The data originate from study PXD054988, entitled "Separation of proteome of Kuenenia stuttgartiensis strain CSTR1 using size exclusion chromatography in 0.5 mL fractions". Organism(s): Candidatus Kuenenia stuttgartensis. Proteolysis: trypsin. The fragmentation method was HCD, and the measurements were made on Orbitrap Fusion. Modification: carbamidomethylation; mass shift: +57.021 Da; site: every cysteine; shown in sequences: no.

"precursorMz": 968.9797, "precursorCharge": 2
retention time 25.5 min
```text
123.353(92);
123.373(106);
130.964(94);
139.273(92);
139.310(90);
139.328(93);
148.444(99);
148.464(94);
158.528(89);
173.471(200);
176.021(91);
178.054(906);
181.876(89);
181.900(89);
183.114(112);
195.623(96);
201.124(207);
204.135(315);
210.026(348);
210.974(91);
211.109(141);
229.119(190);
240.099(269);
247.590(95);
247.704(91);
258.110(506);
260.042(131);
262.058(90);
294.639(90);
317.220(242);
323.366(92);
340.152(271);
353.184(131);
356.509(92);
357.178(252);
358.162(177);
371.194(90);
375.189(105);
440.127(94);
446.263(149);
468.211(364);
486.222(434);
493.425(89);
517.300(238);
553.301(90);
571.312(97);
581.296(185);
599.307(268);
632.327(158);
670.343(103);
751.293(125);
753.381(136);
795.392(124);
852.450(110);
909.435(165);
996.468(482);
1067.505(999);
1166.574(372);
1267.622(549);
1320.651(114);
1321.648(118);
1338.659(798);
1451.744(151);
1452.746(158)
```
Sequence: EVEQIATVASNYDAEIGK
Conf.: very high
Also possible: nothing close
Chemical formula: C83H133N21O32 | Calculated mass: 1935.9426 Da | Matched intensity: 69% | Backbone bonds with an ion: 15 of 17 | Precursor neutral mass: 1935.945 Da
Fragment assignments: y2 +GK at 204.135; y3 +I at 317.220; y4 +E at 446.263; y5 +A at 517.300; y6 +D at 632.327; y7 +Y at 795.392; y8 +N at 909.435; y9 +S at 996.468; y10 +A at 1067.505; y11 +V at 1166.574; y12 +T at 1267.622; y13 +A at 1338.659; y14 +I at 1451.744; b2 +EV at 229.119; b3 +E at 358.162; b4 +Q at 486.222; b5 +I at 599.307; b6 +A at 670.343; y13-H2O at 1320.651; b2-H2O at 211.109; b3-H2O at 340.152; b4-H2O at 468.211; b5-H2O at 581.296; b7-H2O at 753.381; b8-H2O at 852.450; a2 at 201.124; a5 at 571.312; int(EQ-H2O) at 240.099; int(EQ) at 258.110; int(EQI-H2O) at 353.184; int(VEQ) at 357.178; int(EQI) at 371.194; y13-H2O isotope at 1321.648; y14 isotope at 1452.746